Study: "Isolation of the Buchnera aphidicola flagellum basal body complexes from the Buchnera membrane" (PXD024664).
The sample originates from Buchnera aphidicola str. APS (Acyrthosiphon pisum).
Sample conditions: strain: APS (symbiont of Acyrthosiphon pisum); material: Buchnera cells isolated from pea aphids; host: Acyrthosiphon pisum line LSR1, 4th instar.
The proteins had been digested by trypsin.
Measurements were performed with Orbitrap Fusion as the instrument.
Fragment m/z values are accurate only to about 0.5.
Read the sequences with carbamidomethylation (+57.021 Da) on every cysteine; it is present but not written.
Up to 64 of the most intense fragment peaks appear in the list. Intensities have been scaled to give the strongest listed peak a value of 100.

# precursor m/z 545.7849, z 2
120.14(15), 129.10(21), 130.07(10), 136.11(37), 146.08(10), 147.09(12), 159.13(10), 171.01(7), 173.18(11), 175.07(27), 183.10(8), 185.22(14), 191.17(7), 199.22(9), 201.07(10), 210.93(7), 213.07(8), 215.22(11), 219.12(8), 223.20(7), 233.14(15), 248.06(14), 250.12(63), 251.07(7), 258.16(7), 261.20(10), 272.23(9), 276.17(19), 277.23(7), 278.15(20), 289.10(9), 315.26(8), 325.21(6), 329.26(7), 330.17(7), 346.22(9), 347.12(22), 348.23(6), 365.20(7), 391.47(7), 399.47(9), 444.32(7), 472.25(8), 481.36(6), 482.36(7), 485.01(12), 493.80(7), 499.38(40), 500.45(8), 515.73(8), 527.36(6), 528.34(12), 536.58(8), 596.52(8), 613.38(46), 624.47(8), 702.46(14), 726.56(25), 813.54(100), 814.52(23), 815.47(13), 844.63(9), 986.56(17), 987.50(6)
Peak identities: 136.11: imm. Y | 175.07: y_1 | 250.12: a_2 | 261.20: b_2-NH3 | 272.23: y_2-NH3 | 278.15: b_2 | 289.10: y_2 | 347.12: b_3-H2O | 365.20: b_3 | 481.36: y_4-H2O | 482.36: y_4-NH3 | 499.38: y_4 | 500.45: y_4 isotope | 613.38: y_5 | 726.56: y_6 | 813.54: y_7 | 814.52: y_7 isotope
Top candidate: NYSINPLNR
Probability: 0.99
Formula: C47H75N15O15 | Calculated mass: 1089.5567 Da | Share of listed intensity explained: 50% | Source protein: Flagellum-specific ATP synthase (fliI, P57178) | Observed mass: 1089.555 Da